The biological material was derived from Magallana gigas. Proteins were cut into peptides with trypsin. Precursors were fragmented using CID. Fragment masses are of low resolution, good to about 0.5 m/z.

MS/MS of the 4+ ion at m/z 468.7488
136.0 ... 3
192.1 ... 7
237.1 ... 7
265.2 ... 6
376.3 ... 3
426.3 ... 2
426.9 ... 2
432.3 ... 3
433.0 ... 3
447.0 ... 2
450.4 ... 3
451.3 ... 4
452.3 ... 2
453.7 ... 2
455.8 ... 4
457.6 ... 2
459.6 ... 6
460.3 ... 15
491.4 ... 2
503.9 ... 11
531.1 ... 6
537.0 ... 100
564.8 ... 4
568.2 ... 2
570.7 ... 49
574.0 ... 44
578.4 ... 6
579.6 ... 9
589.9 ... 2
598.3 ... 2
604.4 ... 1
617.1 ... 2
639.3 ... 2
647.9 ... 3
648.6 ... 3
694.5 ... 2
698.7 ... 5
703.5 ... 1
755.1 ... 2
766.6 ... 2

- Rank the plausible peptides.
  {"YTVITHNRPIVSDNSR": "99%"}

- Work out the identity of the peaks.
  y3 +NSR 376.3 | y4 +D 491.4 | y10++ 579.6 | y12++ +TH 698.7 | y13+++ +I 503.9 | y14+++ +V 537.0 | y15+++ +T 570.7 | b2 +YT 265.2 | a2 237.1

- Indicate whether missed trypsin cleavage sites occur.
  No missed sites.

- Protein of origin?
  Fibropellin-1 (CGI_10027449, K1QDS6), residues 1568 to 1583.